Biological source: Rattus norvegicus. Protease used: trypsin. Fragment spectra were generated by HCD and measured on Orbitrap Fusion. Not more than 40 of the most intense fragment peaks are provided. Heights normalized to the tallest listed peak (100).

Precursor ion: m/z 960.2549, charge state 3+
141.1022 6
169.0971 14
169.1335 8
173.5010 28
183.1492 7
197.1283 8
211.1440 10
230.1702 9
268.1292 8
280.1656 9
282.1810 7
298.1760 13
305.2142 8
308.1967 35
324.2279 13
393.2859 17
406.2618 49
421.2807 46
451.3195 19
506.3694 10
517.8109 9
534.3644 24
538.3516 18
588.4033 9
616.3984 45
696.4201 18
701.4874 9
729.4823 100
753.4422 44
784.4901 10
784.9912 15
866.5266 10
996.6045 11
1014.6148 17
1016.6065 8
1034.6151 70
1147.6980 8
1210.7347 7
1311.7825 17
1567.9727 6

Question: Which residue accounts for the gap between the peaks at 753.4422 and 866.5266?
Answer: A difference of 113.0844 is observed; it matches leucine or isoleucine (L/I), residue mass 113.0841.

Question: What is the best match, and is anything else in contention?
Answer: (+304.21)-TPILPSTPVTPPLLLPAIGGTSK(+304.21)
Estimated confidence: 99%

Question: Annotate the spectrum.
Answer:
y1	451.32
y2	538.35
y4	696.42
y5	753.44
y6	866.53
y8	1034.62
y8 2+	517.81
y9	1147.70
y13	1567.97
y13 2+	784.49
b1	406.26
b3	616.40
b4	729.48
b7	1014.61
b9	1210.73
b10	1311.78
y8-H2O	1016.61
b7-H2O	996.60
a3	588.40
a4	701.49
int(PA-CO)	141.10
int(PA)	169.10
int(PV-CO)	169.13
int(PI-CO)	183.15
int(PV)	197.13
int(PI)	211.14
int(LPS-H2O)	280.17
int(LPA)	282.18
int(LPS)	298.18
int(PPL)	308.20
int(PIL)	324.23
int(PILP)	421.28
int(PPLLL)	534.36
intact tag	305.21
y13 2+ isotope	784.99

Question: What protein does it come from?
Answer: Gamma-aminobutyric acid receptor subunit alpha-6 (Gabra6, P30191), residues 394 to 416.

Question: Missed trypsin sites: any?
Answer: It has none.